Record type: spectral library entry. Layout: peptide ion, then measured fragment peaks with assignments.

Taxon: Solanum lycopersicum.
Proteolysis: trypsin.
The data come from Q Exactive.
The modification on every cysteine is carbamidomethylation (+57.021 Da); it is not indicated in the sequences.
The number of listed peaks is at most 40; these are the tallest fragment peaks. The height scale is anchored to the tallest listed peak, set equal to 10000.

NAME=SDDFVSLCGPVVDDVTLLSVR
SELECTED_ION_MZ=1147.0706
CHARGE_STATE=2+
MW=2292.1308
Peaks
(225.948 965)  (256.131 1073)  (291.721 900)  (318.093 3647)[b(3)]  (385.170 1131)  (437.171 1501)[a(4)]
(465.162 1985)[b(4)]  (498.256 1207)  (564.235 1103)[b(5)]  (688.430 1071)[y(6)]  (787.506 1009)[y(7)]  (1017.549 1439)[y(9)]
(1312.757 5386)[y(12)]  (1369.767 10000)[y(13)]  (1474.793 1161)  (1529.807 9800)[y(14)]  (1584.764 5776)  (1642.891 1975)[y(15)]
(1729.939 5996)[y(16)]  (1730.915 4680)  (2192.637 1189)
Certainty: 99%

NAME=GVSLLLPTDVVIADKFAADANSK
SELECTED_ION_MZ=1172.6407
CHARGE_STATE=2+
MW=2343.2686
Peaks
(129.102 516)[a(2)]  (218.097 823)  (227.041 1443)  (244.129 967)[b(3)]  (246.091 742)  (314.134 905)[internal PTD]
(314.207 774)[internal SLL]  (339.203 3236)[b(4)-H2O]  (353.220 1445)  (357.215 2589)[b(4)]  (359.176 559)  (371.229 703)
(409.282 552)  (413.203 933)[internal PTDV]  (425.278 1443)[internal LLPT]  (442.305 2394)[a(5)]  (452.287 1576)[b(5)-H2O]  (466.304 2489)
(470.298 3276)[b(5)]  (512.271 659)[internal PTDVV]  (534.257 542)[y(5)]  (555.387 1568)[a(6)]  (565.370 708)[b(6)-H2O]  (583.380 556)[b(6)]
(625.357 831)[internal PTDVVI]  (676.333 559)[y(7)]  (881.455 2963)[y(17)++]  (951.492 2015)[y(9)]  (1066.520 618)[y(10)]  (1137.558 1941)[y(11)]
(1228.667 550)  (1250.637 2481)[y(12)]  (1343.690 736)  (1344.702 831)  (1349.710 1654)[y(13)]  (1448.784 766)[y(14)]
(1743.920 778)  (1744.882 881)[y(17)-NH3]  (1761.905 10000)[y(17)]  (1874.990 1735)[y(18)]
Certainty: 99%

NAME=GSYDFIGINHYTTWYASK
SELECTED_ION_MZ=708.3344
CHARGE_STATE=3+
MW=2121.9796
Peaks
(117.066 646)[a(2)]  (120.081 1902)[imm. F]  (127.087 824)  (129.102 1335)[y(1)-H2O]  (130.086 609)[y(1)-NH3]  (136.076 10000)[imm. Y]
(143.118 541)  (145.061 727)[b(2)]  (147.112 1058)[y(1)]  (155.082 2671)  (159.092 790)[imm. W]  (223.108 803)[internal SY-CO]
(233.165 601)  (234.145 2118)[y(2)]  (235.109 632)[internal YA]  (240.172 580)  (251.103 619)[internal SY]  (263.103 510)[internal DF]
(268.165 2164)  (279.098 1530)[internal YD]  (288.204 515)  (290.114 623)[b(3)-H2O]  (305.182 1069)[y(3)]  (353.255 534)
(468.242 892)[y(4)]  (635.798 520)[y(10)++]  (720.848 1125)[y(12)++]  (721.353 1250)[y(12)++ iso1]  (777.386 913)[y(13)++]  (835.390 802)[b(8)-H2O]
(850.925 682)[y(14)++]  (856.423 1105)[y(7)]  (857.441 723)  (857.788 640)  (908.445 617)[y(15)++]  (948.471 786)
(1019.480 1121)[y(8)]  (1035.503 2844)  (1148.582 1165)  (1271.606 515)
Certainty: 99%

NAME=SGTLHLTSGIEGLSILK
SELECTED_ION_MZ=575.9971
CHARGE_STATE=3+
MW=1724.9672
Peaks
(110.071 2984)[imm. H]  (120.081 2484)  (129.102 3034)[y(1)-H2O]  (130.086 2633)[y(1)-NH3]  (136.076 2172)  (143.118 3405)
(147.112 4105)[y(1)]  (173.128 3232)[internal LS-CO]  (175.119 1189)  (181.097 2160)  (183.149 885)  (201.124 2516)[internal LS]
(211.144 1146)  (251.151 2371)[internal LH]  (258.146 1050)[internal SGI]  (260.198 5700)[y(2)]  (321.193 1134)  (353.219 1144)
(369.177 2479)  (373.281 1027)[y(3)]  (408.224 3119)  (409.713 1044)  (448.254 953)  (460.312 3747)[y(4)]
(468.256 2402)[a(5)]  (470.266 863)  (482.261 874)  (496.252 2460)[b(5)]  (609.335 3804)[b(6)]  (618.357 6145)
(630.421 8574)[y(6)]  (710.388 1945)[b(7)]  (717.423 2371)  (741.453 3238)[y(7)-H2O]  (759.462 10000)[y(7)]  (818.430 1002)
(831.467 6675)  (836.428 8293)[b(9)-H2O]  (854.433 7820)[b(9)]  (967.520 2134)[b(10)]
Certainty: 99%

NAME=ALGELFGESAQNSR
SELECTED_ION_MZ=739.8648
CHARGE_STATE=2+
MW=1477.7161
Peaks
(110.072 701)  (120.081 854)[imm. F]  (129.102 1034)  (136.076 944)  (147.113 836)  (157.134 4163)[a(2)]
(171.113 1809)[internal LG]  (173.129 714)  (175.119 1012)[y(1)]  (185.129 2866)[b(2)]  (187.071 799)[internal GE]  (187.108 593)
(199.108 2102)  (201.124 554)  (242.150 1855)[b(3)]  (251.149 780)  (258.108 535)  (272.163 604)
(300.156 2996)[internal LGE]  (343.199 622)[a(4)]  (371.193 2607)[b(4)]  (456.278 631)  (473.240 700)  (504.246 574)
(593.307 3359)  (662.321 2620)[y(6)]  (666.826 605)  (747.368 657)  (779.405 688)  (791.361 1597)[y(7)]
(831.372 975)  (848.386 10000)[y(8)]  (876.454 3484)  (995.454 9780)[y(9)]  (1074.559 2104)  (1108.540 4446)[y(10)]
(1294.615 2681)  (1295.598 817)
Certainty: 99%

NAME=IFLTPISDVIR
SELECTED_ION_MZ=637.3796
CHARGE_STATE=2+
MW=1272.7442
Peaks
(120.081 3384)[imm. F]  (175.119 1124)[y(1)]  (183.149 826)[internal PI-CO]  (187.144 494)[internal LT-CO]  (199.107 237)[internal TP]  (211.144 355)[internal PI]
(215.139 1104)[internal LT]  (233.165 6592)[a(2)]  (255.209 456)  (261.160 6519)[b(2)]  (288.202 240)[y(2)]  (344.196 523)[internal FLT-H2O]
(362.207 656)[internal FLT]  (374.243 983)[b(3)]  (387.271 1189)[y(3)]  (400.238 1381)[y(7)++]  (413.202 277)[internal PISD]  (435.275 497)
(436.277 1331)  (441.754 246)[y(8)-H2O++]  (475.293 410)[b(4)]  (498.298 231)[y(9)-H2O++]  (498.800 238)[y(9)-H2O++ iso1]  (502.298 256)[y(4)]
(512.272 290)[internal PISDV]  (548.366 1555)  (559.384 235)  (576.389 603)  (577.393 9517)  (589.330 1642)[y(5)]
(619.405 803)  (702.413 795)[y(6)]  (781.453 259)[y(7)-H2O]  (782.447 429)[y(7)-NH3]  (799.467 10000)[y(7)]  (856.489 1102)
(900.514 3064)[y(8)]  (995.595 393)[y(9)-H2O]  (1013.598 4231)[y(9)]  (1160.666 775)[y(10)]
Certainty: 99%